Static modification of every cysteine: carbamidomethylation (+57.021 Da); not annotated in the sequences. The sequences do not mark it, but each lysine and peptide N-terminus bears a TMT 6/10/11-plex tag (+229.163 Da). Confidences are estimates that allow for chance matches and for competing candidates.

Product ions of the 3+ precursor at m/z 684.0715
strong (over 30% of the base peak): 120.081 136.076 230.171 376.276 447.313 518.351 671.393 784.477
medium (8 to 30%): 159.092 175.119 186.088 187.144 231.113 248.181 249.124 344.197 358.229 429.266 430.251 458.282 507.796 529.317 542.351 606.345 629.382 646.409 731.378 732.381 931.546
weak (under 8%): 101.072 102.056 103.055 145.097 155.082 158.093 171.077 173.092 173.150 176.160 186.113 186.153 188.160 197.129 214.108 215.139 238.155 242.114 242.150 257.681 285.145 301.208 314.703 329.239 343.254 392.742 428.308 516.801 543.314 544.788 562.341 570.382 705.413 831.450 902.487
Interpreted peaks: y1 +K at 376.276, y2 +A at 447.313, y3 +A at 518.351, y4 +Q at 646.409, b1 +Q at 358.229, b2 +A at 429.266, b3 +I at 542.351, b4 +E at 671.393, b5 +L at 784.477, b6 +F at 931.546, y4-NH3 at 629.382, int(TA-CO) at 145.097, int(TA-H2O) at 155.082, int(TA) at 173.092, int(TL-CO) at 187.144, int(TL-H2O) at 197.129, int(TL) at 215.139, int(FT-H2O) at 231.113, int(LQ) at 242.150, int(FT) at 249.124, imm. Q at 101.072, imm. E at 102.056, imm. F at 120.081, intact tag at 230.171
Top candidate: QAIELFTASTLQAAK
Assignment confidence: firm
Modifications: only the fixed ones
Theoretical neutral mass: 2049.1876 Da
Explained intensity: 66%
From protein: DNA helicase (EMIHUDRAFT_106050, R1DI08)
Species: Emiliania huxleyi
Order taken from the database: T7-L11

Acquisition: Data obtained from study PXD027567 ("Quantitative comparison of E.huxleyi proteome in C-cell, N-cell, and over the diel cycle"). The biological source of the sample is Emiliania huxleyi. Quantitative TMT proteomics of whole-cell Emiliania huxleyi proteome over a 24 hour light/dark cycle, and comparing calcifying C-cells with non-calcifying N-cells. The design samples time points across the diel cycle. Enzymatic digestion was performed using trypsin. The instrument was Q Exactive HF, and the fragmentation method was HCD.